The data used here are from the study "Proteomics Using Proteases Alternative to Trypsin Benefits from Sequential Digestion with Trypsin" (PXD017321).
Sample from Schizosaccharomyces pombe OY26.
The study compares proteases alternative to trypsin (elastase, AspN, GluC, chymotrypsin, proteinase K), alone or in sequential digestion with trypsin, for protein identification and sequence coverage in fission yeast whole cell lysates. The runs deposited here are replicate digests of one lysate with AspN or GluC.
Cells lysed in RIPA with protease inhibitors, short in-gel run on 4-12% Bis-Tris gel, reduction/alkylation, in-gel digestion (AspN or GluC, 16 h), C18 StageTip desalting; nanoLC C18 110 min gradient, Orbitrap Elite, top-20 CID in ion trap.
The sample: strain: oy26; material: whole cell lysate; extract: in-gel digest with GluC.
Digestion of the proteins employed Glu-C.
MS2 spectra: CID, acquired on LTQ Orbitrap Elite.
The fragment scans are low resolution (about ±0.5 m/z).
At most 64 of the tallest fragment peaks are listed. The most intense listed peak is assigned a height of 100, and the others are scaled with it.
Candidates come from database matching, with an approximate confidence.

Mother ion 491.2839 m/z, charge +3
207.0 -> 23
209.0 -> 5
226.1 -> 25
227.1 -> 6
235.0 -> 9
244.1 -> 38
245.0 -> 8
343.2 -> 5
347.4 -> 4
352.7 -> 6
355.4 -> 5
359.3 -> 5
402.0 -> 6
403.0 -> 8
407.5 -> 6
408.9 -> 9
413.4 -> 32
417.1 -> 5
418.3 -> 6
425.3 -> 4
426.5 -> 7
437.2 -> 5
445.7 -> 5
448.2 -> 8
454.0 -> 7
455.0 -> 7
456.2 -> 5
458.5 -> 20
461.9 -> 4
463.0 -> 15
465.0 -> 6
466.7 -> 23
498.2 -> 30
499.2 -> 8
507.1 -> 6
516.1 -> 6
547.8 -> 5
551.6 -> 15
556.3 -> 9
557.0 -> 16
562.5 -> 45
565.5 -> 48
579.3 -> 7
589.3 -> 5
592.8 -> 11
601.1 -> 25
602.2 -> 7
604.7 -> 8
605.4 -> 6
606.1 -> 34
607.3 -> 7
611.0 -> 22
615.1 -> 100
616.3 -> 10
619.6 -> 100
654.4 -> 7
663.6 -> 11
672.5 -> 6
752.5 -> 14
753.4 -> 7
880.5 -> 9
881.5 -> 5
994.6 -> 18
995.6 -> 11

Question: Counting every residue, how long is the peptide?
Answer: Residue count: 13.

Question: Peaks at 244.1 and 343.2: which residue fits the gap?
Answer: Gap 99.1: valine (V), residue mass 99.1.

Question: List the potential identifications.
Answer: AYNKARPQTVVPK
How sure: 0.99

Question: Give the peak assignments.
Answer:
y2: 244.1
y3: 343.2
y8^2: 463.0
y9^2: 498.2
y10^2: 562.5
y11^2: 619.6
y11^3: 413.4
b2: 235.0
b6^2: 352.7
b10^2: 565.5
b11^2: 615.1
b12^2: 663.6
y2-H2O: 226.1
y4-NH3: 425.3
b10-H2O^2: 556.3
a2: 207.0